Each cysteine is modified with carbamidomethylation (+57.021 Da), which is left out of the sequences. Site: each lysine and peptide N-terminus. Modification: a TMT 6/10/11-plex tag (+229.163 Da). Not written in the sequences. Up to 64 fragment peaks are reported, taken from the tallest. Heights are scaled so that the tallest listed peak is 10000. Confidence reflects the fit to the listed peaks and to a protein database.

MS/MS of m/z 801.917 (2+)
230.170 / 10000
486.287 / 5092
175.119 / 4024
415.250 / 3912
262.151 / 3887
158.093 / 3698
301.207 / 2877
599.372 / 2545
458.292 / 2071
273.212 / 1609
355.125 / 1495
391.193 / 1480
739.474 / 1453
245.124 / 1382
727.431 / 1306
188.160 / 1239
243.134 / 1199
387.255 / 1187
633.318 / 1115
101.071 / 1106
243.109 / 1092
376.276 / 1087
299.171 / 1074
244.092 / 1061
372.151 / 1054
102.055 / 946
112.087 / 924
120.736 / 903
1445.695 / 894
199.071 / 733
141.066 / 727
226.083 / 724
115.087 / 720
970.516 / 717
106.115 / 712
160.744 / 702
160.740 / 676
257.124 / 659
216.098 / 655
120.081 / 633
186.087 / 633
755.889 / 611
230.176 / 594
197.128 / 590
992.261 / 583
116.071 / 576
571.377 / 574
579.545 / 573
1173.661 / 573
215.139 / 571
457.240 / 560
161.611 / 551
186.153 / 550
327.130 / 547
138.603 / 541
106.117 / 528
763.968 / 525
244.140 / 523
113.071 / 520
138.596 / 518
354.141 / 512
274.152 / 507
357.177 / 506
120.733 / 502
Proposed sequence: ANALQNELEESR (0.99)
Chemical formula: C63[13C]4H112N19[15N]O25
Backbone bonds with an ion: 9 of 11
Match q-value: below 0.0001
Stretches of unproven order: N6-E7, L8-E9
Assignments: cleaved tag = 230.170, b3 = 486.287, y1 = 175.119, b2 = 415.250, y2 = 262.151, y1-NH3 = 158.093, b1 = 301.207, b4 = 599.372, a3 = 458.292, a1 = 273.212, y3 = 391.193, y2-NH3 = 245.124, b5 = 727.431, int EL = 243.134, a2 = 387.255, y5 = 633.318, imm. Q = 101.071, int QN = 243.109, int NAL = 299.171, int NE = 244.092, int QNE = 372.151, imm. E = 102.055, imm. R-NH3 = 112.087, int NE-H2O = 226.083, b7 = 970.516, int NE-CO = 216.098, int NA = 186.087, a4 = 571.377, int EL-CO = 215.139, y2-H2O = 244.140, int QNE-H2O = 354.141, int NEL = 357.177

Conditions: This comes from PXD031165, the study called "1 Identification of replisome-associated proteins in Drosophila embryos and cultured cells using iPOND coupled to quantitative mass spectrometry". The sample material stems from Drosophila melanogaster. Conditions of this sample: material: whole embryos; time: 3-5 h after egg laying (post-MZT); extract: iPOND streptavidin pull-down of EdU-labelled nascent chromatin; multiplexed conditions: EdU pulse and thymidine chase replicates. The digestion used trypsin. Note that fragmentation was by HCD.